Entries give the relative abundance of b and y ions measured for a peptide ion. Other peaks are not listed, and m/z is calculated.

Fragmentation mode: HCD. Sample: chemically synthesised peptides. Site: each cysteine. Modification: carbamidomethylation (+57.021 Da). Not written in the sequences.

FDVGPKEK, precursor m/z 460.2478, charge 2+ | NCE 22
1) 773.383/21 b7
2) 772.420/32 y7
3) 657.393/100 y6
4) 644.340/3 b6
5) 558.325/91 y5
6) 501.303/21 y4
7) 419.193/7 b4
8) 386.714/21 y7++
9) 362.171/16 b3
10) 329.200/87 y6++
11) 276.155/4 y2
12) 263.103/90 b2
13) 147.113/13 y1

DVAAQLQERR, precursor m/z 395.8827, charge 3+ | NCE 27
1) 486.273/100 y8++
2) 450.754/16 y7++
3) 415.236/4 y6++
4) 351.206/2 y5++
5) 331.220/4 y2
6) 215.103/8 b2
7) 175.119/4 y1

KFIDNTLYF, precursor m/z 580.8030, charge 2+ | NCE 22
1) 995.520/62 b8
2) 832.456/100 b7
3) 719.372/16 b6
4) 618.325/1 b5
5) 504.282/1 b4
6) 498.263/6 b8++
7) 442.234/1 y3
8) 416.732/8 b7++
9) 389.255/3 b3
10) 360.190/1 b6++
11) 329.150/55 y2
12) 166.086/50 y1

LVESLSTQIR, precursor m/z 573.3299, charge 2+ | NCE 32
1) 1032.568/11 y9
2) 933.500/100 y8
3) 804.457/52 y7
4) 717.425/28 y6
5) 604.341/64 y5
6) 517.309/14 y4
7) 429.234/5 b4
8) 416.262/6 y3
9) 342.202/6 b3
10) 288.203/5 y2
11) 213.160/44 b2
12) 175.119/14 y1